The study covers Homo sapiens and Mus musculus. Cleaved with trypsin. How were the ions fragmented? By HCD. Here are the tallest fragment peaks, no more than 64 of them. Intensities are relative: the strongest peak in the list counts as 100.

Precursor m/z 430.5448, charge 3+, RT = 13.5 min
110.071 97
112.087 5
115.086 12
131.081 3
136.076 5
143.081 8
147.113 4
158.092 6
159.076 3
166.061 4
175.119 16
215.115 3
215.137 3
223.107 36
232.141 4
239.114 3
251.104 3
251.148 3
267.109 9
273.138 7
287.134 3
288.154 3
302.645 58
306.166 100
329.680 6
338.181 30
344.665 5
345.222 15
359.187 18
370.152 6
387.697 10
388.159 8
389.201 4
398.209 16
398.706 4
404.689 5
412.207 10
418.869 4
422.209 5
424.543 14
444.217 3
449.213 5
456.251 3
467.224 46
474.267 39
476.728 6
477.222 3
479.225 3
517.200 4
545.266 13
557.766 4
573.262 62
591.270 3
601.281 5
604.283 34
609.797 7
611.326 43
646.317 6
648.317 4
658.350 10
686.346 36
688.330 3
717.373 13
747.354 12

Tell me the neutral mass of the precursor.
Result 1288.613 Da; calc: (m/z − 1.00728) × 3.

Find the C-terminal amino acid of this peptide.
It is arginine (R).

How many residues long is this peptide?
A total of 10 residues.

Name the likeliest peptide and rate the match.
ASREEIHEYR
Estimated confidence: 99%

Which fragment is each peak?
m/z 110.071: immonium H
m/z 573.262: b5
m/z 302.645: y4++
m/z 467.224: y3
m/z 686.346: b6
m/z 604.283: y4
m/z 338.181: y2
m/z 359.187: y5++
m/z 175.119: y1
m/z 424.543: prec-H2O+++
m/z 545.266: a5
m/z 717.373: y5
m/z 412.207: b7++
m/z 658.350: a6
m/z 267.109: internal-HE
m/z 609.797: y9++
m/z 476.728: b8++
m/z 158.092: b3++
m/z 449.213: y3-H2O
m/z 136.076: immonium Y
m/z 601.281: y9-NH3++
m/z 112.087: immonium R-NH3
m/z 557.766: y8-NH3++
m/z 444.217: b4
m/z 287.134: b5++
m/z 479.225: y7-H2O++
m/z 251.148: internal-IH
m/z 131.081: a2
m/z 159.076: b2
m/z 239.114: internal-HE-CO